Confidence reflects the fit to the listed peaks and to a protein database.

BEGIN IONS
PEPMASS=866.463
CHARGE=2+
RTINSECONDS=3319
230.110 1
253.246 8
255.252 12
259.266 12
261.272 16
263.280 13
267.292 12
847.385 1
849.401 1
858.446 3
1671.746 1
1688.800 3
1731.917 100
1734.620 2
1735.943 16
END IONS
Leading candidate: (+304.21)-DQSAQC(+57.02)TVSK(+304.21)
Posterior probability: 0.60
Measured neutral mass: 1730.911 Da
Interpreted peaks: 1731.917 [parent]

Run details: Species: Cricetulus griseus. Conditions of this sample: run type: fraction series; strain: CHO-K1 GS; material: cells; extract: tryptic peptides, high pH reversed-phase fraction; fraction: fraction 2. The digestion used trypsin. Note that the instrument was timsTOF Pro.